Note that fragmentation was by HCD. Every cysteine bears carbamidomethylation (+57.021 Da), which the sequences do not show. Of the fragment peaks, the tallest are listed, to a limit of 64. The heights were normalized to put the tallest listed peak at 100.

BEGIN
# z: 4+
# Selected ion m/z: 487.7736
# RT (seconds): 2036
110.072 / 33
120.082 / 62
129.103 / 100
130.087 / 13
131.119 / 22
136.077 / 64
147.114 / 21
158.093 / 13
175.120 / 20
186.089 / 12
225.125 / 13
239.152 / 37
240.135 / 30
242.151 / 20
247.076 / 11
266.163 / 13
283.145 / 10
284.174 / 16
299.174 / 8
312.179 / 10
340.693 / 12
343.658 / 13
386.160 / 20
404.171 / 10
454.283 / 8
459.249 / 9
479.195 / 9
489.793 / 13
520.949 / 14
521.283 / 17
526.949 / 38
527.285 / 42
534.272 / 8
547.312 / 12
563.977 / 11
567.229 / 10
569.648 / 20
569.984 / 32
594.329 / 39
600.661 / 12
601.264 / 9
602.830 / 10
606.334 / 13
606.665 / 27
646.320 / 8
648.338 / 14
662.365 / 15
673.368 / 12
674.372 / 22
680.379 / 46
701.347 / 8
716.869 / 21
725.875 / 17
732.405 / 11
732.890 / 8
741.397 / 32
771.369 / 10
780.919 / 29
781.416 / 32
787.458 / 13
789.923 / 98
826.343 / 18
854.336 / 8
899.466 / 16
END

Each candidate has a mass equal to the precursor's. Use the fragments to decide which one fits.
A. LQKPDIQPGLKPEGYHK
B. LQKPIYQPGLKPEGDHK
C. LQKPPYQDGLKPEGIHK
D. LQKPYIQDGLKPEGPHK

Chosen: C (LQKPPYQDGLKPEGIHK). Number of matched b and y ions: 7 for A, 7 for B, 12 for C and 7 for D.

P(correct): 99%
Annotation: {"imm H": 110.072, "y1-H2O": 129.103, "y1-NH3": 130.087, "imm Y": 136.077, "y1": 147.114, "b2-NH3": 225.125, "b2": 242.151, "y2-H2O": 266.163, "y2": 284.174, "y6²⁺": 340.693, "y4": 454.283, "y9²⁺": 489.793, "y14³⁺": 526.949, "y14³⁺ M+1": 527.285, "internal-PEGIH": 534.272, "y10²⁺": 547.312, "y15³⁺": 569.648, "y15³⁺ M+1": 569.984, "internal-PPYQD": 601.264, "y6-H2O": 662.365, "y6": 680.379, "y13-NH3²⁺": 732.890, "y13²⁺": 741.397, "y14-H2O²⁺": 780.919, "y14-NH3²⁺": 781.416, "y14²⁺": 789.923}